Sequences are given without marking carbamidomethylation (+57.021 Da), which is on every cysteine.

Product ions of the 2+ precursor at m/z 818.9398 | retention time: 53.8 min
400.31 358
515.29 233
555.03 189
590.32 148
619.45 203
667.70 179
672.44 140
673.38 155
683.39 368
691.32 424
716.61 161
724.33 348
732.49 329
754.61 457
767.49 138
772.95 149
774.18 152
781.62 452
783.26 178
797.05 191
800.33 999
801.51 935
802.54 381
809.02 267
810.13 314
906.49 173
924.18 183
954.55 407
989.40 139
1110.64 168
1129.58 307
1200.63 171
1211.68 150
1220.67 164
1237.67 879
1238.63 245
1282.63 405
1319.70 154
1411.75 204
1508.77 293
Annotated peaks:
y4 400.31
y8 800.33
y10 954.55
y11 1110.64
y12 1211.68
y13 1282.63
y14 1411.75
y15 1508.77
b6 683.39
b11(2+) 555.03
b12 1237.67
b12(2+) 619.45
b14(2+) 724.33
b15(2+) 781.62
b12-NH3 1220.67
parent-H2O(2+) 810.13
b12+i 1238.63
Possible peptides:
1) KPEATRPGGLTEPLNG | secure
PTMs: none; Molecular formula: C70H117N21O24; Calculated mass: 1635.8580 Da; Precursor error: +4.3 ppm; Share of listed intensity explained: 52%; Protein match: CKLF like MARVEL transmembrane domain containing 6 (CMTM6, F1PQS8); Protein positions: 167-182; Precursor neutral mass: 1635.865 Da

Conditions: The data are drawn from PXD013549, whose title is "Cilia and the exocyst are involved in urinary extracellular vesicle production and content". Source organism: Canis lupus familiaris. The sample: strain: MDCK; material: extracellular vesicles from conditioned medium; medium: MEM with 5% exosome-depleted FBS; extract: ultracentrifugation pellet, tryptic digest. The proteins were cleaved with trypsin. The mass spectrometer used for acquisition was LTQ Orbitrap Elite. MS2 resolution: low (0.5 m/z tolerance).